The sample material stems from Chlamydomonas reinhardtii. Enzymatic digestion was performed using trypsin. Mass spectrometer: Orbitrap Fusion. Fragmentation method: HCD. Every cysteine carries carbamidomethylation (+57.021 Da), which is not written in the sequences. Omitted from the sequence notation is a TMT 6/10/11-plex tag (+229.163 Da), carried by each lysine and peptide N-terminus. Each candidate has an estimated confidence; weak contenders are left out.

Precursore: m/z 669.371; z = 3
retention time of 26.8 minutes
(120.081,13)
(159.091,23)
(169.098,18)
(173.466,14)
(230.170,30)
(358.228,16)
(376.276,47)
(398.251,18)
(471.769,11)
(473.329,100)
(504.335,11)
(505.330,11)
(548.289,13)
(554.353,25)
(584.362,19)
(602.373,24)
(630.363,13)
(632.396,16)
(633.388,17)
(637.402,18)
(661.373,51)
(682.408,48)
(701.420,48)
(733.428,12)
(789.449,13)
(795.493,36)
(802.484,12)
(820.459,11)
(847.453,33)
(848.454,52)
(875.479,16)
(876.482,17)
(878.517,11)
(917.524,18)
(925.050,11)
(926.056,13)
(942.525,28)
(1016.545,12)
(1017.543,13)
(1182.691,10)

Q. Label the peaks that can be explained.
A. 376.276 = y1, 473.329 = y2, 602.373 = y3, 802.484 = y5, 917.524 = y6, 358.228 = b1, 554.353 = b3, 682.408 = b4, 795.493 = b5, 942.525 = b6, 584.362 = y3-H2O, 120.081 = immonium F, 230.170 = tag ion

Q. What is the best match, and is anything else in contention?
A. QPVQLM[+15.9949]FDTVEPK
Confidence: firm
Could also be: none